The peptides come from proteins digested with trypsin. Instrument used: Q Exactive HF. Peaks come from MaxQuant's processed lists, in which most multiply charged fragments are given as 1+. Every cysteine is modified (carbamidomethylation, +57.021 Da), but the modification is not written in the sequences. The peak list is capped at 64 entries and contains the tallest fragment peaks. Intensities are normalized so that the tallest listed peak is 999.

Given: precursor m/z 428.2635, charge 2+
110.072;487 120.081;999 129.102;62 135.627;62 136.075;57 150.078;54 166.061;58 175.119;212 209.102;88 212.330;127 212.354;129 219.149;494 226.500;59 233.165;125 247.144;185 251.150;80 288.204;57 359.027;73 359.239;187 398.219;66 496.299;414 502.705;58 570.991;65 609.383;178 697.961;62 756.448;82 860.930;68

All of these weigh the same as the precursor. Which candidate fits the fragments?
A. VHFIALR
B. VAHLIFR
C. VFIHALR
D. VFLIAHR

Final answer: C, VFIHALR.

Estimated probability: 0.99
Identified fragments: 110.072: Imm-H | 120.081: Imm-F | 175.119: y1+ | 209.102: internal HA | 219.149: a2+ | 247.144: b2+ | 251.150: internal IH | 288.204: y2+ | 359.239: y3+ | 398.219: internal FIH | 496.299: y4+ | 609.383: y5+ | 756.448: y6+